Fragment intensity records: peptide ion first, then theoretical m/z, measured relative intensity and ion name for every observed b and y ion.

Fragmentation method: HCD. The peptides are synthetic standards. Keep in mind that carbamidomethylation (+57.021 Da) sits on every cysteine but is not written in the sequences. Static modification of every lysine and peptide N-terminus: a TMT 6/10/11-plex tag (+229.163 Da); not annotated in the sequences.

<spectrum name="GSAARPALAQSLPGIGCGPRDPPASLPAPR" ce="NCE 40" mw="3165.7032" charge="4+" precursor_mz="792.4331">
<productMz>905.520 754.737 620.354 676.896 907.970 753.933 440.262 808.468 175.119 336.703 576.838 872.129 272.172 516.298 1008.028 1248.163 445.261 453.264 810.475 838.986 1131.602 716.395 859.444 909.824 1107.576 1239.701 1352.785 477.290 512.809 553.346 640.378 711.415 774.391 843.118 919.001 964.512 1020.547 1072.057 287.192 374.224 420.748 637.354 665.865 672.399 725.422 787.088 947.512 965.854 998.204 1307.690 343.209 776.414 819.439</productMz>
<rel>100.0 26.0 24.0 19.0 17.0 14.0 11.0 10.0 9.0 9.0 9.0 8.0 6.0 6.0 6.0 6.0 5.0 5.0 5.0 5.0 5.0 4.0 4.0 4.0 4.0 4.0 4.0 3.0 3.0 3.0 3.0 3.0 3.0 3.0 3.0 3.0 3.0 3.0 2.0 2.0 2.0 2.0 2.0 2.0 2.0 2.0 2.0 2.0 2.0 2.0 1.0 1.0 1.0</rel>
<ion>"y(9)" "b(21)^3" "b(11)^2" "b(12)^2" "y(18)^2" "b(14)^2" "y(4)" "y(8)" "y(1)" "b(5)^2" "b(10)^2" "b(25)^3" "y(2)" "b(4)" "y(20)^2" "y(25)^2" "b(3)" "y(9)^2" "b(15)^2" "b(16)^2" "b(21)^2" "b(20)^3" "y(17)^2" "b(26)^3" "y(22)^2" "b(11)" "b(12)" "b(8)^2" "b(9)^2" "y(5)" "y(6)" "y(7)" "y(15)^2" "b(24)^3" "b(17)^2" "y(19)^2" "y(10)" "y(21)^2" "b(1)" "b(2)" "b(7)^2" "y(12)^2" "y(13)^2" "b(5)" "b(13)^2" "b(22)^3" "b(18)^2" "b(28)^3" "b(29)^3" "b(25)^2" "y(3)" "y(23)^3" "b(23)^3"</ion>
</spectrum>

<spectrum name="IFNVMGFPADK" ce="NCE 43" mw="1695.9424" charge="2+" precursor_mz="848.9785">
<productMz>376.276 604.366 343.254 659.393 490.323 703.434 891.496 491.303 834.474 863.482 806.461 994.523 562.340 1038.564 1093.591 1207.634 1321.681 1354.703</productMz>
<rel>100.0 87.0 82.0 74.0 42.0 32.0 23.0 20.0 18.0 15.0 10.0 8.0 7.0 5.0 2.0 1.0 1.0 1.0</rel>
<ion>"y(1)" "b(3)" "b(1)" "y(4)" "b(2)" "b(4)" "b(6)" "y(2)" "b(5)" "y(6)" "y(5)" "y(7)" "y(3)" "b(7)" "y(8)" "y(9)" "b(10)" "y(10)"</ion>
</spectrum>

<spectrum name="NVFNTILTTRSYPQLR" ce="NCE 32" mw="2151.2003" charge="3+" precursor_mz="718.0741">
<productMz>175.119 704.393 805.441 933.010 763.410 513.314 989.552 820.454 918.525 695.406 919.511 443.282 676.378 738.922 590.350 724.915 855.470 460.259 288.203 781.936 1031.609 510.783 617.849 674.391 257.161 561.307 868.980</productMz>
<rel>100.0 63.2 48.3 37.9 32.2 29.9 29.9 27.6 26.4 21.8 21.8 18.4 16.1 16.1 14.9 12.6 11.5 10.3 6.9 6.9 6.9 5.7 5.7 5.7 3.4 3.4 3.4</rel>
<ion>"y(1)" "b(4)" "b(5)" "b(14)^2" "y(6)" "y(4)" "b(15)^2" "b(12)^2" "b(6)" "b(10)^2" "y(7)" "b(2)" "y(5)" "b(11)^2" "b(3)" "y(12)^2" "y(14)^2" "y(7)^2" "y(2)" "y(13)^2" "b(7)" "y(8)^2" "y(10)^2" "y(11)^2" "y(4)^2" "y(9)^2" "b(13)^2"</ion>
</spectrum>

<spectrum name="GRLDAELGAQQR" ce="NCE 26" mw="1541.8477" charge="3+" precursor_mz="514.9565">
<productMz>336.206 872.458 436.245 620.846 684.875 492.787 556.817 672.379 175.119 521.298 371.724 801.421 222.150 1100.569 431.236 987.485</productMz>
<rel>100.0 38.0 20.0 18.0 15.0 14.0 14.0 14.0 12.0 12.0 6.0 6.0 4.0 3.0 2.0 2.0</rel>
<ion>"b(4)^2" "y(8)" "b(6)^2" "b(10)^2" "b(11)^2" "b(7)^2" "b(9)^2" "y(6)" "y(1)" "b(8)^2" "b(5)^2" "y(7)" "b(2)^2" "y(10)" "y(3)" "y(9)"</ion>
</spectrum>

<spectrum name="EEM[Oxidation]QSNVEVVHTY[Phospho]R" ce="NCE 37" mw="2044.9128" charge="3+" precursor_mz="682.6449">
<productMz>656.255 755.324 328.631 519.196 635.291 854.392 488.255 964.424 763.349 983.435 378.165 175.119 418.149 427.700 850.381 359.213 1192.535 492.221 1082.503 541.755 1063.493 1196.546 1291.604 1283.578 598.777 1390.672 844.361</productMz>
<rel>100.0 70.0 61.0 61.0 46.0 45.0 38.0 32.0 29.0 29.0 20.0 16.0 15.0 13.0 13.0 11.0 11.0 10.0 9.0 7.0 6.0 5.0 4.0 3.0 2.0 2.0 1.0</rel>
<ion>"y(4)" "y(5)" "y(4)^2" "y(3)" "b(3)" "y(6)" "b(2)" "b(6)" "b(4)" "y(7)" "y(5)^2" "y(1)" "y(2)" "y(6)^2" "b(5)" "b(1)" "b(8)" "y(7)^2" "y(8)" "y(8)^2" "b(7)" "y(9)" "b(9)" "y(10)" "y(9)^2" "b(10)" "y(13)^2"</ion>
</spectrum>

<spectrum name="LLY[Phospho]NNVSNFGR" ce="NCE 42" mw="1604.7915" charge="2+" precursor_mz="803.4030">
<productMz>343.254 456.338 175.119 927.454 580.284 232.140 379.209 493.252 699.368 813.411 679.352 907.438 793.395 1263.552 1026.522 1150.468 1227.597</productMz>
<rel>100.0 62.0 50.0 27.0 25.0 24.0 24.0 16.0 15.0 14.0 12.0 10.0 8.0 6.0 4.0 4.0 1.0</rel>
<ion>"b(1)" "b(2)" "y(1)" "b(5)" "y(5)" "y(2)" "y(3)" "y(4)" "b(3)" "b(4)" "y(6)" "y(8)" "y(7)" "y(10)" "b(6)" "y(9)" "b(8)"</ion>
</spectrum>

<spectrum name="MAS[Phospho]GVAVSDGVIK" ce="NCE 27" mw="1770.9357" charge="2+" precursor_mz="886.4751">
<productMz>645.450 376.276 847.509 1017.614 1127.500 755.336 1173.704 925.442 489.360 361.211 432.248 826.373 946.577 760.477 599.246 1396.674 588.428 1283.590</productMz>
<rel>100.0 53.0 50.0 33.0 33.0 32.0 32.0 27.0 22.0 21.0 20.0 17.0 17.0 11.0 8.0 5.0 4.0 4.0</rel>
<ion>"y(4)" "y(1)" "y(6)" "y(8)" "b(9)" "b(5)" "y(10)" "b(7)" "y(2)" "b(1)" "b(2)" "b(6)" "y(7)" "y(5)" "b(3)" "b(12)" "y(3)" "b(11)"</ion>
</spectrum>

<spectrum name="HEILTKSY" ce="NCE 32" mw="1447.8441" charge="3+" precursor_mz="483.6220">
<productMz>496.272 626.371 727.419 609.356 840.503 305.182 248.639 367.229 590.876 182.081 269.113 722.440 361.724 634.392 184.118 412.247 823.488</productMz>
<rel>100.0 75.0 72.0 68.0 30.0 26.0 25.0 24.0 22.0 17.0 14.0 11.0 7.0 5.0 4.0 2.0 2.0</rel>
<ion>"b(2)" "y(3)" "y(4)" "b(3)" "y(5)" "b(3)^2" "b(2)^2" "b(1)" "b(6)^2" "y(1)" "y(2)" "b(4)" "b(4)^2" "b(7)^2" "b(1)^2" "b(5)^2" "b(5)"</ion>
</spectrum>

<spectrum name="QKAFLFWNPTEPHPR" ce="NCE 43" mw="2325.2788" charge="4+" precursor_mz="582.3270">
<productMz>467.300 523.842 506.283 597.376 393.766 272.172 120.081 833.426 175.119 736.374 358.247 635.326 409.231 747.437 253.645 417.217 690.416 933.592 1046.676 205.119 715.487 786.524 947.469 1193.745</productMz>
<rel>100.0 85.0 59.0 43.0 30.0 28.0 27.0 16.0 13.0 10.0 9.0 8.0 6.0 5.0 4.0 3.0 3.0 3.0 3.0 2.0 2.0 2.0 2.0 2.0</rel>
<ion>"b(4)^2" "b(5)^2" "y(4)" "b(6)^2" "b(3)^2" "y(2)" "F immonium" "y(7)" "y(1)" "y(6)" "b(2)^2" "y(5)" "y(3)" "b(8)^2" "y(4)^2" "y(7)^2" "b(7)^2" "b(4)" "b(5)" "y(3)^2" "b(2)" "b(3)" "y(8)" "b(6)"</ion>
</spectrum>

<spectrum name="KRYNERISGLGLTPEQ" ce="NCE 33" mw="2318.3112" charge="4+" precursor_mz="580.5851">
<productMz>649.723 725.088 147.076 616.040 373.172 578.346 682.074 923.557 276.119 867.015 974.081 372.268 474.219 559.338 575.343</productMz>
<rel>100.0 48.0 47.0 36.0 24.0 17.0 4.0 4.0 3.0 3.0 3.0 2.0 2.0 2.0 2.0</rel>
<ion>"b(13)^3" "b(15)^3" "y(1)" "b(12)^3" "y(3)" "b(11)^3" "b(14)^3" "b(12)^2" "y(2)" "b(11)^2" "b(13)^2" "b(2)^2" "y(4)" "b(10)^3" "b(5)^2"</ion>
</spectrum>

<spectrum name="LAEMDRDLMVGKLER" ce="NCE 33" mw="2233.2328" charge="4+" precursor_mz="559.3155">
<productMz>687.381 564.643 482.620 543.334 175.119 587.863 606.672 531.321 789.401 645.376 530.768 644.367 652.831 465.800 631.336 414.291 416.266 587.310 343.254 473.255 674.374 946.500</productMz>
<rel>100.0 54.0 50.0 48.0 42.0 36.0 32.0 30.0 27.0 25.0 23.0 23.0 20.0 14.0 14.0 13.0 11.0 10.0 8.0 4.0 4.0 3.0</rel>
<ion>"b(14)^3" "y(12)^3" "y(10)^3" "b(3)" "y(1)" "y(8)^2" "b(12)^3" "y(7)^2" "b(5)" "y(9)^2" "b(7)^2" "b(13)^3" "b(9)^2" "y(6)^2" "y(14)^3" "b(2)" "y(5)^2" "b(8)^2" "b(1)" "b(6)^2" "b(4)" "y(14)^2"</ion>
</spectrum>